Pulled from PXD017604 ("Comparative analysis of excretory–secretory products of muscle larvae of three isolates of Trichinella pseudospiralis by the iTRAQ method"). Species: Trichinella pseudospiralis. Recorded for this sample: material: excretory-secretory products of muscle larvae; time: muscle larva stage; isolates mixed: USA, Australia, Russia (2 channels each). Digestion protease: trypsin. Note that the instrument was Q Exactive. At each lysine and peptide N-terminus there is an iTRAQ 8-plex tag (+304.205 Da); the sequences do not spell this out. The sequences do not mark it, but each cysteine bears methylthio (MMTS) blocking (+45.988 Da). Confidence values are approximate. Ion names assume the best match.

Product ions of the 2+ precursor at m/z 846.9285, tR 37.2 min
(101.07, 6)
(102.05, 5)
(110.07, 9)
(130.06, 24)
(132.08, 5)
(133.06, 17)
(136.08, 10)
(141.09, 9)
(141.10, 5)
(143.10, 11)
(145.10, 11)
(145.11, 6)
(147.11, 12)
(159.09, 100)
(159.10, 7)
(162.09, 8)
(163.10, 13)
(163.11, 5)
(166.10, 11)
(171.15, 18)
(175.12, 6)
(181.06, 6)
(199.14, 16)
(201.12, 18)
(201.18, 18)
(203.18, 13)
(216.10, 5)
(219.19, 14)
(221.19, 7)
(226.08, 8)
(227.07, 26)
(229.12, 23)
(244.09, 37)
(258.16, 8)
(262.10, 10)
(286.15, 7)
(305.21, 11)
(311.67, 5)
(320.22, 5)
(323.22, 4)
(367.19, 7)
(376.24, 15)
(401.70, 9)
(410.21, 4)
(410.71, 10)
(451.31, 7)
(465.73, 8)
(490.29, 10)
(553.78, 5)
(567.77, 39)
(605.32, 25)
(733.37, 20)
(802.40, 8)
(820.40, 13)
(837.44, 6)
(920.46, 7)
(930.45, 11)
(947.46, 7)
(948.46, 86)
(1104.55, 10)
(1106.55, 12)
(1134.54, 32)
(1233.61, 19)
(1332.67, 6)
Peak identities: 101.07 immonium Q, 102.05 immonium E, 133.06 y1, 159.09 immonium W, 171.15 int VV-CO, 199.14 int VV, 201.12 int VE-CO, 216.10 int QS, 229.12 int VE, 244.09 y2-H2O, 258.16 int WV-CO, 262.10 y2, 286.15 int WV, 376.24 b1, 490.29 b2, 605.32 b3, 733.37 b4, 802.40 b5-H2O, 820.40 b5, 920.46 a6, 930.45 b6-H2O, 948.46 b6, 1106.55 a7, 1134.54 b7, 1233.61 b8, 1332.67 b9
Suggested sequence: ANDQSQWVVVEN (99%)
PTMs: only the fixed ones
Calculated mass: 1691.8422 Da
Precursor mass error: +0.2 ppm
Share of listed intensity explained: 58%
Backbone bonds with an ion: 11 of 11
Residues whose order the peaks leave open: none